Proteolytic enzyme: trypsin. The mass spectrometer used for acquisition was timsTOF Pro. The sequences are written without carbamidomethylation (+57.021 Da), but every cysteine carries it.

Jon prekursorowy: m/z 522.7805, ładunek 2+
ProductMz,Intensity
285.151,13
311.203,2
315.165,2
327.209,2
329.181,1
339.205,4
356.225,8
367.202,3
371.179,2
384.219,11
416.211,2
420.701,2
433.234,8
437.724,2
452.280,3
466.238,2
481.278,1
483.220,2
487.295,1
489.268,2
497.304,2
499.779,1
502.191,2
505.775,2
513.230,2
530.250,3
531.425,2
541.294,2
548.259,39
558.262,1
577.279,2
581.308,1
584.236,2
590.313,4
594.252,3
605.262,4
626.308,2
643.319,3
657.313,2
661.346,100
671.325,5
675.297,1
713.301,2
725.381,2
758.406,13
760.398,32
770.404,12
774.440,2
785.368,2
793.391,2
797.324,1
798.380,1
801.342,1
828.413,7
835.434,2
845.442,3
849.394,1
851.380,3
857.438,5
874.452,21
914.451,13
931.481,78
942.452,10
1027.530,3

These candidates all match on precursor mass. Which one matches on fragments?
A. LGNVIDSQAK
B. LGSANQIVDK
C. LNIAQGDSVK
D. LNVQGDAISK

Option A, LGNVIDSQAK. How many b and y ions match? 9 for A, 4 for B, 2 for C and 4 for D.

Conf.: 99%
Peaks accounted for:
285.151: b3
329.181: y3-17
356.225: a4
384.219: b4
416.211: y4-17
433.234: y4
437.724: y8(2+)
466.238: y9(2+)
497.304: b5
530.250: y5-18
548.259: y5
661.346: y6
760.398: y7
857.438: y8-17
874.452: y8
914.451: y9-17
931.481: y9